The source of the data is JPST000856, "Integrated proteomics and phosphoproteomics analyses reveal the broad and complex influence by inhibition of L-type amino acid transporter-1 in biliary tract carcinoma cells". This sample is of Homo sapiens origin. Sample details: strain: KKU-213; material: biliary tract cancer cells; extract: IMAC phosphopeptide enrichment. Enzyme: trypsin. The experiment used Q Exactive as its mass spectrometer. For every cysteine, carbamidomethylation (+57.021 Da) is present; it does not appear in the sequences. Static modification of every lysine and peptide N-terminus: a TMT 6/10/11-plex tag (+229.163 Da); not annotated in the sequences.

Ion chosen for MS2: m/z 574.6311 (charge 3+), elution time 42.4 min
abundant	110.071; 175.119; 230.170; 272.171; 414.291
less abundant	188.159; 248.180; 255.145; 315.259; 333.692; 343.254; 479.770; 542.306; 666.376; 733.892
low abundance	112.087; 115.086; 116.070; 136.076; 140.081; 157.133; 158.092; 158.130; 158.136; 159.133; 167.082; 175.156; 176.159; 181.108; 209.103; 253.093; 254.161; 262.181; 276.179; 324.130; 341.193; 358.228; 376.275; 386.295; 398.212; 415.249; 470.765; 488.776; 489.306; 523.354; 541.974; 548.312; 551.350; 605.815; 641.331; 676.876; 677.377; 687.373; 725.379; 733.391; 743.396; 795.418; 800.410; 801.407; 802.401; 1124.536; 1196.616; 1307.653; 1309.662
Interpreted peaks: 110.07 (imm H) | 112.09 (imm R-17) | 158.09 (y1-17) | 175.12 (y1) | 181.11 (AH-28 internal) | 209.10 (AH internal) | 230.17 (tag ion) | 253.09 (HD internal) | 254.16 (y2-18) | 255.15 (y2-17) | 272.17 (y2) | 276.18 (b3^2) | 315.26 (a1) | 324.13 (AHD internal) | 333.69 (b4^2) | 341.19 (y3-98) | 343.25 (b1) | 386.30 (a2) | 398.21 (b5^2) | 414.29 (b2) | 415.25 (y5-98^2) | 479.77 (y6-98^2) | 489.31 (MK internal) | 523.35 (a3) | 541.97 (parent-98^3) | 542.31 (parent-98^3 M+1) | 551.35 (b3) | 605.82 (y8-98^2) | 641.33 (y9-98^2) | 666.38 (b4) | 676.88 (b8-98^2) | 795.42 (b5)
Peptide: LAHDEMKS[Phospho]PR (near certain)
Mods: phosphorylation on S8 | Precursor error: -1.3 ppm | Bonds covered: 7 of 9 | Neutral mass: 1720.871 Da | Peptide ends: one end was not made by the enzyme | Order not fixed by the main ion series: M6-S8